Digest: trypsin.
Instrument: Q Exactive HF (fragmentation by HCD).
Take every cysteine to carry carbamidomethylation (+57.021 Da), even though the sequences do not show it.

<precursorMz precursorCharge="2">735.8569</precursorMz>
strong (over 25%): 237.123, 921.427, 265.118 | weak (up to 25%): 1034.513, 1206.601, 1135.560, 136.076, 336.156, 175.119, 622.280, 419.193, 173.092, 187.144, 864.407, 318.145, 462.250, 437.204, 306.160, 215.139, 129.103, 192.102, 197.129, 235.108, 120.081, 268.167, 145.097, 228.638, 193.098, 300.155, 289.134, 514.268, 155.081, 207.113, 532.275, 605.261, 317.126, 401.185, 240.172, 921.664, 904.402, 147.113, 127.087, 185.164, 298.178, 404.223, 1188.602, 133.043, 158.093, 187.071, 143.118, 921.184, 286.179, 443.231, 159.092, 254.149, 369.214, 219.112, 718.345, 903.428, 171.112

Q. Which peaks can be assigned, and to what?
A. 133.043 (imm. C(cam)); 136.076 (imm. Y); 143.118 (int(LG-CO)); 145.097 (int(AT-CO)); 155.081 (int(AT-H2O)); 158.093 (y1-NH3); 171.112 (int(LG)); 173.092 (int(AT)); 175.119 (y1); 187.071 (int(GE)); 187.144 (int(TL-CO)); 197.129 (int(TL-H2O)); 207.113 (int(YA-CO)); 215.139 (int(TL)); 235.108 (int(YA)); 237.123 (a2); 265.118 (b2); 289.134 (y2-NH3); 300.155 (int(LGE)); 306.160 (y2); 317.126 (int(CGV)); 318.145 (b3-H2O); 336.156 (b3); 419.193 (b4-H2O); 437.204 (b4); 462.250 (y4); 532.275 (b5-H2O); 622.280 (y5); 718.345 (b7-H2O); 864.407 (y7); 904.402 (y8-NH3); 921.427 (y8); 1034.513 (y9); 1135.560 (y10); 1206.601 (y11)

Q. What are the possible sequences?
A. TYATLGEICGVMR
Confidence: 99%

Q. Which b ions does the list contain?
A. b2, b3 and b4.

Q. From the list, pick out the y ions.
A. y1, y2, y4, y5, y7, y8, y9, y10 and y11.